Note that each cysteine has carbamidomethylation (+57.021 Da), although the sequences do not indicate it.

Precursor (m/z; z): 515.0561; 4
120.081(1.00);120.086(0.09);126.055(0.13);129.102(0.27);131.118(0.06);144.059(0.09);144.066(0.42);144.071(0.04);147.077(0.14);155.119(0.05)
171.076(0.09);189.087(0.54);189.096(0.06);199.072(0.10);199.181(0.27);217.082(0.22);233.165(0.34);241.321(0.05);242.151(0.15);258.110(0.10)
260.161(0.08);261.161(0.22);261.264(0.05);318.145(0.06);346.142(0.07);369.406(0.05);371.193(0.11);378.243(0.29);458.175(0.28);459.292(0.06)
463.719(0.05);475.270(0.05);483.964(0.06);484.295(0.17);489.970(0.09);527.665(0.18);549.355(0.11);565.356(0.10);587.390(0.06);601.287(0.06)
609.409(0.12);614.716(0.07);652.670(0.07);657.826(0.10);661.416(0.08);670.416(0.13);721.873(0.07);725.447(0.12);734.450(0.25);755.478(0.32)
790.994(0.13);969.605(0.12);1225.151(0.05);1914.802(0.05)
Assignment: DTFLIQEIKTLPAKAKIQ
Match probability: 0.99
Elemental formula: C95H161N23O27
Error: +1.0 ppm
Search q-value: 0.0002
Measured neutral mass: 2056.195 Da
Order taken from the database: D1-T2, E7-I8, T10-L11, P12-A13, A15-K16
Peak labels:
120.081(1.00) "imm. F";120.086(0.09) "none";126.055(0.13) "none";129.102(0.27) "none";131.118(0.06) "none";144.059(0.09) "none";144.066(0.42) "none";144.071(0.04) "none";147.077(0.14) "y1";155.119(0.05) "none"
171.076(0.09) "none";189.087(0.54) "a2";189.096(0.06) "none";199.072(0.10) "b2-H2O";199.181(0.27) "none";217.082(0.22) "b2";233.165(0.34) "int(FL-CO)";241.321(0.05) "none";242.151(0.15) "y2-H2O";258.110(0.10) "int(QE)"
260.161(0.08) "y2";261.161(0.22) "int(FL)";261.264(0.05) "none";318.145(0.06) "none";346.142(0.07) "b3-H2O";369.406(0.05) "none";371.193(0.11) "int(IQE)";378.243(0.29) "y7²⁺";458.175(0.28) "none";459.292(0.06) "y4"
463.719(0.05) "none";475.270(0.05) "none";483.964(0.06) "none";484.295(0.17) "none";489.970(0.09) "y13³⁺";527.665(0.18) "y14³⁺";549.355(0.11) "y10²⁺";565.356(0.10) "y15³⁺";587.390(0.06) "y5";601.287(0.06) "none"
609.409(0.12) "int(PAKAKI)";614.716(0.07) "none";652.670(0.07) "none";657.826(0.10) "none";661.416(0.08) "y12-H2O²⁺";670.416(0.13) "y12²⁺";721.873(0.07) "none";725.447(0.12) "y13-H2O²⁺";734.450(0.25) "y13²⁺";755.478(0.32) "y7"
790.994(0.13) "y14²⁺";969.605(0.12) "y9";1225.151(0.05) "none";1914.802(0.05) "none"

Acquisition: The protease used was Asp-N. Mass spectrometer Orbitrap Exploris 480, fragmentation HCD.